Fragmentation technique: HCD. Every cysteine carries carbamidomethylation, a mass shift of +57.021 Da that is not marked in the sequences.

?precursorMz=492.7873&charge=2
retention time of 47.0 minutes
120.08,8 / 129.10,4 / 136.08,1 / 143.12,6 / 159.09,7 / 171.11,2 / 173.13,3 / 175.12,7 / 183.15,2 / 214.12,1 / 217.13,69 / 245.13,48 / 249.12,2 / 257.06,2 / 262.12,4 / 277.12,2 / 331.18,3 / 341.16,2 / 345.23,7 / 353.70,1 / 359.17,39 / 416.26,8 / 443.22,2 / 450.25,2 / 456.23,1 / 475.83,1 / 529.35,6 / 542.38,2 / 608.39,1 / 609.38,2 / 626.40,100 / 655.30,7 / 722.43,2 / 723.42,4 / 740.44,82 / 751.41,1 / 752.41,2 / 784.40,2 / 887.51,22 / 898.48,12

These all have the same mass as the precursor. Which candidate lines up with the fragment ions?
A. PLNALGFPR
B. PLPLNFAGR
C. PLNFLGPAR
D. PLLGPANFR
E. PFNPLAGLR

E: PFNPLAGLR.

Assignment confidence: 99%
Ion assignments:
120.08 → imm F
143.12 → int. GL-CO
171.11 → int. GL
175.12 → y1
217.13 → a2
245.13 → b2
262.12 → int. FN
331.18 → a3
341.16 → b3-H2O
345.23 → y3
359.17 → b3
416.26 → y4
456.23 → b4
529.35 → y5
609.38 → y6-NH3
626.40 → y6
723.42 → y7-NH3
740.44 → y7
887.51 → y8